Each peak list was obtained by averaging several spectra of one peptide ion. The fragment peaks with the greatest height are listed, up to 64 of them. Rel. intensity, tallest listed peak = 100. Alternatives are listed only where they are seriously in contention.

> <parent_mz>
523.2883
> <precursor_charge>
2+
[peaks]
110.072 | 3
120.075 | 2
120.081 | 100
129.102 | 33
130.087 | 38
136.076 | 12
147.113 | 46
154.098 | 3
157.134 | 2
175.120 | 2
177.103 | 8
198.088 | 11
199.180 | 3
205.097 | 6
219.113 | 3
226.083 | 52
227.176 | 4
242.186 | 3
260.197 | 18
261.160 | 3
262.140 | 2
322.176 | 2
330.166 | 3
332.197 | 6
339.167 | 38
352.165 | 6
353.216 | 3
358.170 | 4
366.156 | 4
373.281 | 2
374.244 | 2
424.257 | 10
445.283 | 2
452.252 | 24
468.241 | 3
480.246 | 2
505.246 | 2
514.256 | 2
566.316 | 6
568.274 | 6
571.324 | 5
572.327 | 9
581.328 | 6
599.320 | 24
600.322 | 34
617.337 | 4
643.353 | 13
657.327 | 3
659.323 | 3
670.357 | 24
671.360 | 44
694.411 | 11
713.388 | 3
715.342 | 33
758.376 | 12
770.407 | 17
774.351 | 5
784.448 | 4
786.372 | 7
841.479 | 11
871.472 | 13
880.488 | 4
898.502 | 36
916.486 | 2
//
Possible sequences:
1) FGFLLDALK with a sodium ion in place of a proton (+21.982 Da); the site is not settled, 0.99
Organism: Escherichia coli
Ions assigned: 120.08 -> F immonium | 147.11 -> y_1+ | 130.09 -> y_1-NH3+ | 898.50 -> y_8+ | 715.34 -> b_6+ | 129.10 -> y_1-H2O+ | 260.20 -> y_2+ | 758.38 -> a_7+ | 694.41 -> y_6+ | 841.48 -> y_7+ | 177.10 -> a_2+ | 786.37 -> b_7+ | 205.10 -> b_2+ | 581.33 -> y_5+ | 352.17 -> b_3+ | 227.18 -> internal-LL | 880.49 -> y_8-H2O+ | 199.18 -> internal-LL-CO | 261.16 -> internal-FL | 242.19 -> y_2-H2O+ | 468.24 -> y_4+ | 374.24 -> internal-FLL

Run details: The analysed material came from Escherichia coli. Ion dissociation was performed by HCD.